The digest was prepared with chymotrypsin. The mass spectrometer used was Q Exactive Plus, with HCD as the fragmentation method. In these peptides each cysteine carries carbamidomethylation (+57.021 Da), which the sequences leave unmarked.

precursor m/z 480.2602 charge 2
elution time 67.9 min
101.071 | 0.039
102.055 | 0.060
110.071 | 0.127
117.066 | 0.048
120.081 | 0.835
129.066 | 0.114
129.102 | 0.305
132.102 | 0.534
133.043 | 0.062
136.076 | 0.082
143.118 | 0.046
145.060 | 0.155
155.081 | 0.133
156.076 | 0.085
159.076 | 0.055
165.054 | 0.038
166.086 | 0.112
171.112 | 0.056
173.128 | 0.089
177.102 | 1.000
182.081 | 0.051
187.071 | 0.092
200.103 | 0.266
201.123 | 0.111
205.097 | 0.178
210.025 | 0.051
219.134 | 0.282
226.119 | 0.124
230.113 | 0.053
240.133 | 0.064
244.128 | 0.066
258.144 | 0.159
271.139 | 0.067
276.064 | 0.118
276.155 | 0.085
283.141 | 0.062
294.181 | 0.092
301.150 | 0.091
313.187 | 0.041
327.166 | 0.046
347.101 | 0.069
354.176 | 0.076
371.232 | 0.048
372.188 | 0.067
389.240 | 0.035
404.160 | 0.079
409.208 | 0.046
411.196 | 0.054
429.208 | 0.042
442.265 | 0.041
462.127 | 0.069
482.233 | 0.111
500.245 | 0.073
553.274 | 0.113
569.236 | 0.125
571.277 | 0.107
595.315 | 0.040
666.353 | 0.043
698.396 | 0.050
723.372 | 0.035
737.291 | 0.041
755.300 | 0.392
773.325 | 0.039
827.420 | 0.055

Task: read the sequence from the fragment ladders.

The precursor appears at m/z 480.2602 with charge 2+; its neutral mass is 958.506 Da.

y series | from C-terminus | start H2O + H+ (19.018):
y1 132.102: +113.084 = L/I
y2 219.134: +87.032 = S
y3 276.155: +57.021 = G
y4 389.240: +113.085 = L/I
What remains between the final y ion and the whole peptide (MH+)? 570.27 = a gap (residues unknown)

b series, reading in from the N-terminus, initial value a proton (1.007):
b(n) 129.066: +128.059 = maybe Q, or A + G; order not shown
b(n) 200.103: +71.037 = A
b(n) 271.139: +71.036 = A
b(n) 372.188: +101.049 = T
b(n) 429.208: +57.020 = G
b(n) 500.245: +71.037 = A
b(n) 571.277: +71.032 = A

That gives <128.059>AATGAALGSL; these steps do not settle the rest. Mass does not tell L from I, so L stands for either.

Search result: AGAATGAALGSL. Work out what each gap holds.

128.059 = AG (calculated 128.059)
The peptide's calculated mass is 958.508 Da.

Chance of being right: 0.99
Annotation: a(2) at 101.071, b(2) at 129.066, y(1) at 132.102, b(3) at 200.103, y(2)-H2O at 201.123, y(2) at 219.134, internal AAT-H2O at 226.119, internal ATG at 230.113, internal AAT at 244.128, y(3)-H2O at 258.144, b(4) at 271.139, y(3) at 276.155, internal GAAT at 301.150, internal GAAL at 313.187, b(5)-H2O at 354.176, y(4)-H2O at 371.232, b(5) at 372.188, y(4) at 389.240, b(6)-H2O at 411.196, b(6) at 429.208, y(5)-H2O at 442.265, b(7)-H2O at 482.233, b(7) at 500.245, b(8)-H2O at 553.274, b(8) at 571.277, b(9)-H2O at 666.353, b(10)-H2O at 723.372